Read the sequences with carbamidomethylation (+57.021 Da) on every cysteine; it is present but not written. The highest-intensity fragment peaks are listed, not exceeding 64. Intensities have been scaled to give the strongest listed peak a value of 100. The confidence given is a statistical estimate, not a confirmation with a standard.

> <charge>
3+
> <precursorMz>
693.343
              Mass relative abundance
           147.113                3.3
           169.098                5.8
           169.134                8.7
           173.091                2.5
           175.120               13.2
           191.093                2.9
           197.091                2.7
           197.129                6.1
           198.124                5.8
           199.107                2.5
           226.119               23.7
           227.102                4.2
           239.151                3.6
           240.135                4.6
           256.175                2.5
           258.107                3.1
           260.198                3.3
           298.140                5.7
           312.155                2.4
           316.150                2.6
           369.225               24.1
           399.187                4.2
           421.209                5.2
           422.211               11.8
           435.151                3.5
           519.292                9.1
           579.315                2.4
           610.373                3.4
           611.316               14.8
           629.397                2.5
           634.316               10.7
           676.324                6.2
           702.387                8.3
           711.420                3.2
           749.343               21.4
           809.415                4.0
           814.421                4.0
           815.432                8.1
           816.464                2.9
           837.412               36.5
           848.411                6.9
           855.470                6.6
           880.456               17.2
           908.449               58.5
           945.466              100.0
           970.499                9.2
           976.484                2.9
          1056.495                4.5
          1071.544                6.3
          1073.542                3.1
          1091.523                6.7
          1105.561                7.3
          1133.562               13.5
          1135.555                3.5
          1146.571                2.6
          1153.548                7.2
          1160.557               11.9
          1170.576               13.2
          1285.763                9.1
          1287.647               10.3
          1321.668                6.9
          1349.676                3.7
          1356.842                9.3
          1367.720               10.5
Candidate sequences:
  VRPEEPEAPQPVDDSLSGR (99%)
Modifications: none
Formula: C87H140N26O33
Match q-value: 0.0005
Protein: histidine kinase (barA1, A0ABY3YRU7)
Residues: 1292-1310
Precursor neutral mass: 2077.007 Da
Termini: one end was not made by the enzyme
Stretches of unproven order: V1-R2, P3-E5, P6-E7, P9-Q10, S15-G18
Fragment matches: {"int AP": 169.098, "int PV-CO": 169.134, "y1": 175.120, "int PV": 197.129, "int PQ-CO": 198.124, "int PE-CO": 199.107, "int PQ": 226.119, "int PE": 227.102, "b2-NH3": 239.151, "b2": 256.175, "int PEA": 298.140, "int PVD": 312.155, "int DSL": 316.150, "y5": 519.292, "b5": 611.316, "y6": 634.316, "y7": 749.343, "a7": 809.415, "b7": 837.412, "y8": 848.411, "a8": 880.456, "b8": 908.449, "y9": 945.466, "y10-NH3": 1056.495, "a10": 1105.561, "b10": 1133.562, "y11-NH3": 1153.548, "y11": 1170.576}

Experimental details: The sample is from Streptomyces rimosus subsp. rimosus. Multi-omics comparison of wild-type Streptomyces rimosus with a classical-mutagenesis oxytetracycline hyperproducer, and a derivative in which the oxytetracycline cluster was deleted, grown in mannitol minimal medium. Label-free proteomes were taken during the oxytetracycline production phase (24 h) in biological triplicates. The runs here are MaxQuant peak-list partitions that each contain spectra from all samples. Sample details: material: cells. The peptides come from proteins digested with trypsin. The experiment used Q Exactive HF as its mass spectrometer. Charge deconvolution was applied to those fragments whose charge was readable.